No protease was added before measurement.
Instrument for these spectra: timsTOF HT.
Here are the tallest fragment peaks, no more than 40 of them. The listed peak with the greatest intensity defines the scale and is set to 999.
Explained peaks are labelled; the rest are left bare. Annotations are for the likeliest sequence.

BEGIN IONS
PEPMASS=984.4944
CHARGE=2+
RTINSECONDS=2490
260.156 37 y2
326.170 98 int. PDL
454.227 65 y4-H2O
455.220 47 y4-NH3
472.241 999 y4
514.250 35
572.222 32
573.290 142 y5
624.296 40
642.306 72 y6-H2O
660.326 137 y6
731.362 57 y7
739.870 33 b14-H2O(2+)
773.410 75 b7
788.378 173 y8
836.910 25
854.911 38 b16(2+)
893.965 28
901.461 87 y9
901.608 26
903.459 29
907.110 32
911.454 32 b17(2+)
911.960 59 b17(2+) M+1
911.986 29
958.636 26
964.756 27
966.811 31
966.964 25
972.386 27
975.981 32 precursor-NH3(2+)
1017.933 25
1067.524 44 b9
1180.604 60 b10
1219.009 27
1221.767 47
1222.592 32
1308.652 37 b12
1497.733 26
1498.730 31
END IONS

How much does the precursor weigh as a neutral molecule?
Multiplying (m/z − 1.00728) by 2 gives a neutral mass of 1966.974 Da.

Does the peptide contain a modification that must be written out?
Nope.

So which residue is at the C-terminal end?
Glutamine [Q].

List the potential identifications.
STLSDLRMYLGASTPDLQ
Posterior probability: 99%

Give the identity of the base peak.
m/z 472.241 is labelled y4, which refers to the last 4 residues (PDLQ), charge 1+.